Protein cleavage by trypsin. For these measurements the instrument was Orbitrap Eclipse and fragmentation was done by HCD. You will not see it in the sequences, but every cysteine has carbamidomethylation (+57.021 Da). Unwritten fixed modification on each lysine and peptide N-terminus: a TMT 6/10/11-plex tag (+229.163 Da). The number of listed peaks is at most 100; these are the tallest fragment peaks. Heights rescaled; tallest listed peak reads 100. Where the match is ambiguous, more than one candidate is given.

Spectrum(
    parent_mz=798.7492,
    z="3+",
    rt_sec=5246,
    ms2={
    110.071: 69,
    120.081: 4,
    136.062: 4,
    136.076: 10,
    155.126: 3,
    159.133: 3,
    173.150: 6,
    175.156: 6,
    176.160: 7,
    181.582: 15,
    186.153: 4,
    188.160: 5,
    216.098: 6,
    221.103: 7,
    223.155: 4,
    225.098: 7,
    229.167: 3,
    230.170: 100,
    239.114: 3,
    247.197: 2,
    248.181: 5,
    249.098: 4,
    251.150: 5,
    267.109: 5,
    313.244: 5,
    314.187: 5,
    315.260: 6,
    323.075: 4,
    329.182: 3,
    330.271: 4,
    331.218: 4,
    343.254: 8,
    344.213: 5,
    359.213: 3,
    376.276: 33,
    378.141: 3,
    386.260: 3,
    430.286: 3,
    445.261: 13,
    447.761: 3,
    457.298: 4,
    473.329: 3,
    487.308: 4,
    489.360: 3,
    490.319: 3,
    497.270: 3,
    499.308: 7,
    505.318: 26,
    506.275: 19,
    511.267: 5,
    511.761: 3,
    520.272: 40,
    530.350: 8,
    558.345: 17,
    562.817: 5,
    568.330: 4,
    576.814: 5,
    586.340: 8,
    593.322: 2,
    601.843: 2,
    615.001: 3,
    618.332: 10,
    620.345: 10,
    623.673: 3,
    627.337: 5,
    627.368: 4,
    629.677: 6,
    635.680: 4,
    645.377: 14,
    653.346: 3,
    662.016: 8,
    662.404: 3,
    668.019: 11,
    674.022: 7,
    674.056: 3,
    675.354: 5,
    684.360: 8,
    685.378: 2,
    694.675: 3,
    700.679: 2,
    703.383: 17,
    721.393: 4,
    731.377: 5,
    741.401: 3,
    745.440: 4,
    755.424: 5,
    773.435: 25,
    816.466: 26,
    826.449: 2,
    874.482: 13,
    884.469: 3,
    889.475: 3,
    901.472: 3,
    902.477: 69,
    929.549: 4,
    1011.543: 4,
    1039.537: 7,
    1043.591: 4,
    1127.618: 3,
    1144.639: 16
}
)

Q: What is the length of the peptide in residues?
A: It has 16 residues.

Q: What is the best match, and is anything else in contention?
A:
* TNISQEHITNILT[+79.9663]DEK (99%)

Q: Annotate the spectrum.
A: 110.071 -> imm(H), 216.098 -> int(SQ), 223.155 -> int(HI-CO), 230.170 -> whole tag, 239.114 -> int(EH-CO), 249.098 -> int(EH-H2O), 251.150 -> int(HI), 267.109 -> int(EH), 329.182 -> int(ISQ), 331.218 -> b(1)+, 376.276 -> y(1)+, 445.261 -> b(2)+, 487.308 -> y(2)-H2O+, 505.318 -> y(2)+, 511.267 -> b(7)-H2O++, 511.761 -> b(7)-NH3++, 520.272 -> b(7)++, 530.350 -> a(3)+, 558.345 -> b(3)+, 576.814 -> b(8)++, 618.332 -> b(9)-H2O++, 620.345 -> y(3)+, 627.337 -> b(9)++, 627.368 -> b(4)-H2O+, 645.377 -> b(4)+, 675.354 -> b(10)-H2O++, 684.360 -> b(10)++, 703.383 -> y(4)-H3PO4+, 745.440 -> a(5)+, 755.424 -> b(5)-H2O+, 773.435 -> b(5)+, 816.466 -> y(5)-H3PO4+, 826.449 -> y(12)-H3PO4++, 874.482 -> a(6)+, 884.469 -> b(6)-H2O+, 902.477 -> b(6)+, 929.549 -> y(6)-H3PO4+, 1011.543 -> a(7)+, 1039.537 -> b(7)+, 1043.591 -> y(7)-H3PO4+, 1144.639 -> y(8)-H3PO4+

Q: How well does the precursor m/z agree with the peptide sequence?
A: m/z calculated: 798.7488. Resulting error: +0.5 ppm.